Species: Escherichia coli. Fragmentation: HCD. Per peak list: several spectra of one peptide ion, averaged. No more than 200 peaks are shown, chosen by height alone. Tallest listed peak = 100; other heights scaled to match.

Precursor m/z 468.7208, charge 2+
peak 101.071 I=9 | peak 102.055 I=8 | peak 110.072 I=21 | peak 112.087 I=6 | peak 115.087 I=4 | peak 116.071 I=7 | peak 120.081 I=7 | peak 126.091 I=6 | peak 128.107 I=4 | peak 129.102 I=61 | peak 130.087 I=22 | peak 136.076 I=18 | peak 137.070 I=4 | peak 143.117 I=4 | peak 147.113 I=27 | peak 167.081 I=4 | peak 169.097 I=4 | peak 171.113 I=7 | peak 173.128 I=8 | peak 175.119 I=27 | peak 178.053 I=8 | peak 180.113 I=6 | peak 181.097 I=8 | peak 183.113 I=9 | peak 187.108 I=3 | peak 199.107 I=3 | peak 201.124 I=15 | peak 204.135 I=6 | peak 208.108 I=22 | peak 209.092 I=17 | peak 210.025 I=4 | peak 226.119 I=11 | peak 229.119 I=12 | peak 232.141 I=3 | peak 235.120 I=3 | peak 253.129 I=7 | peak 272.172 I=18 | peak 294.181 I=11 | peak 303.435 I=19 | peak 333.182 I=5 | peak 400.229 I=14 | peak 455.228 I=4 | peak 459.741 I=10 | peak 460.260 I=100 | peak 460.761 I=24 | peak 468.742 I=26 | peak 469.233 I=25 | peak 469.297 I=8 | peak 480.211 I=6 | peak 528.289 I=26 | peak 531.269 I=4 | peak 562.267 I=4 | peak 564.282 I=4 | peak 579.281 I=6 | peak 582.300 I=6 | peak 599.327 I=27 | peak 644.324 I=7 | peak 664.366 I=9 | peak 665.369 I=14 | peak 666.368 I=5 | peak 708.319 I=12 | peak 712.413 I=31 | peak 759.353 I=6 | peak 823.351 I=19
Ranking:
* LDEVM[Oxidation]EGK (high, 99%)
Modifications: oxidation on M5 | Molecular formula: C38H65N9O16S | Calculated monoisotopic mass: 935.4270 Da | Source protein: Peptide chain release factor RF1 (prfA, P0A7I0) | Organism: Escherichia coli | Residues whose order the peaks leave open: M5-E6
Ion assignments: y1 +K at 147.113, y2 +G at 204.135, y4 +M[Oxidation]E at 480.211, y5 +V at 579.281, y6 +E at 708.319, y7 +D at 823.351, b2 +LD at 229.119, y1-H2O at 129.102, y1-NH3 at 130.087, y2-NH3 at 187.108, y6-CH4SO at 644.324, y7-CH4SO at 759.353, a2 at 201.124, immonium E at 102.055